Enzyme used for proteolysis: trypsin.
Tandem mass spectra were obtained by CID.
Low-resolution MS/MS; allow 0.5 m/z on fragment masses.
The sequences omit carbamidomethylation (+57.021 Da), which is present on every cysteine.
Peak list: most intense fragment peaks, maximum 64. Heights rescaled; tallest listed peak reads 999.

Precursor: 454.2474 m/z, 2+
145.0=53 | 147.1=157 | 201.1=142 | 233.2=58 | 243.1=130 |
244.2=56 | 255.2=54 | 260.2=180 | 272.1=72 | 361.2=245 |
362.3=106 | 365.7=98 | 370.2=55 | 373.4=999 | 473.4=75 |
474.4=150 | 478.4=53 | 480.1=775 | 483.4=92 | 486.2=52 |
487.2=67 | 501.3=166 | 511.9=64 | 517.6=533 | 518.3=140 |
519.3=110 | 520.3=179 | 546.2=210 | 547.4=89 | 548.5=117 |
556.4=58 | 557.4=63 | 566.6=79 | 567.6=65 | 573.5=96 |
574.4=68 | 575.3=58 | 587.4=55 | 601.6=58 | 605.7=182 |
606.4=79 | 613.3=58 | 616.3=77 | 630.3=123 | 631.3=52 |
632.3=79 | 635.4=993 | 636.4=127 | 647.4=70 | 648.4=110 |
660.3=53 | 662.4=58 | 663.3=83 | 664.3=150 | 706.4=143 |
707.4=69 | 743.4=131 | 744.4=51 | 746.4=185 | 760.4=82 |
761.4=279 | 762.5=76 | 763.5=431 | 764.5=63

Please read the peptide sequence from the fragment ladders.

The precursor ion (m/z 454.2474, charge 2+) has a neutral mass of 906.480 Da.

From a start of water plus a proton (19.018), the y ions read from the C-terminal end:
y1 147.1: +128.1 = K/Q
y2 260.2: +113.1 = L/I
y4 520.3: +260.1 = a gap consistent with E + M, or F + L/I, or L/I + M(+15.99), or P + Y
y5 635.4: +115.1 = D
y6 763.5: +128.1 = K/Q
Gap from the last y ion to MH+: 144.0 = a gap consistent with G + S

b series | from N-terminus | start H+ (1.007):
b2 145.0: +144.0 = a gap consistent with G + S
b 501.3: +356.3 = a stretch that the mass alone does not identify
b 648.4: +147.1 = F
b 761.4: +113.0 = L/I
The gap from the last b ion to the whole peptide (MH+, less water) is 128.1, which corresponds to K/Q

Across the two ladders, b 501.3 to the complement of y 520.3: 113.1 = L/I

From these steps alone: [144.0 Da](K/Q)DLFL(K/Q). Mass does not tell L from I, so L stands for either.

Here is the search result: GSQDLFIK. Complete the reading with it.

Gap 144.0 -> GS (144.053)
The whole peptide comes to 906.481 Da, against 906.480 measured.

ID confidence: near certain
Peak identities:
y1: 147.1
y2: 260.2
y4: 520.3
y5: 635.4
y6: 763.5
b2: 145.0
b5: 501.3
b6: 648.4
b7: 761.4
y2-NH3: 243.1
y6-NH3: 746.4
y6-H2O(2+): 373.4
b3-H2O: 255.2
b4-H2O: 370.2
b6-H2O: 630.3
b7-H2O: 743.4
y5 isotope: 636.4
b7 isotope: 762.5
y6 isotope: 764.5